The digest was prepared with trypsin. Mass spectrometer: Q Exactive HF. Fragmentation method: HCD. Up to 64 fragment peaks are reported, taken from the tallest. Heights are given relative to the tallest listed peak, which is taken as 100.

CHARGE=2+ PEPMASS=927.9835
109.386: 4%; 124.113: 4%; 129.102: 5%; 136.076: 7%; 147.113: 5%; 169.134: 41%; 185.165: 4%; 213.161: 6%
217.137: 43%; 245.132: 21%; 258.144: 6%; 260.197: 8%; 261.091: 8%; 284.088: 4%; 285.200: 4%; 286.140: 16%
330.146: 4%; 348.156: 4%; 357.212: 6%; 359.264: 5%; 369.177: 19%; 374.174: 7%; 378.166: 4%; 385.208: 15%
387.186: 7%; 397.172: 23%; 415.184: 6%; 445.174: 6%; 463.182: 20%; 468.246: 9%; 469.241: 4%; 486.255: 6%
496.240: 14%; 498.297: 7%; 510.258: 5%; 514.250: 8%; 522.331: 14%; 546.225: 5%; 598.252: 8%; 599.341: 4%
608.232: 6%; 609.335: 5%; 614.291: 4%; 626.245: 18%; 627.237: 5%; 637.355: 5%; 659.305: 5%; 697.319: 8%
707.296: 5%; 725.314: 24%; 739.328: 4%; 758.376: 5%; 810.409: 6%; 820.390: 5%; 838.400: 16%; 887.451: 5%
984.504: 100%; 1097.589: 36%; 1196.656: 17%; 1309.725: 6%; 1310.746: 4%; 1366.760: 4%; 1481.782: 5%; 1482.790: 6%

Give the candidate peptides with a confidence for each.
LMEN[+0.9840]GLVIPSYDYVLK
Confidence in the match: 0.99

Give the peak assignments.
y1-H2O 129.102 | Y immonium 136.076 | y1 147.113 | LV-CO internal 185.165 | LV internal 213.161 | a2 217.137 | b2 245.132 | y2 260.197 | ME internal 261.091 | N[+0.9840]GL internal 286.140 | PSY-H2O internal 330.146 | PSY internal 348.156 | y3 359.264 | b3 374.174 | DYV internal 378.166 | N[+0.9840]GLV internal 385.208 | EN[+0.9840]GL internal 415.184 | PSYD internal 463.182 | y4 522.331 | b5 546.225 | PSYDY internal 626.245 | y5 637.355 | b6 659.305 | PSYDYV internal 725.314 | b7 758.376 | y7 887.451 | y8 984.504 | y9 1097.589 | y10 1196.656 | y12 1366.760 | y13 1481.782 | y13 13C 1482.790

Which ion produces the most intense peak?
The signal at m/z 984.504 is annotated y8: the last 8 residues (PSYDYVLK), charge 1+.

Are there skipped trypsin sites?
None were missed.

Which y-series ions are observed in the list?
y1, y2, y3, y4, y5, y7, y8, y9, y10, y12 and y13.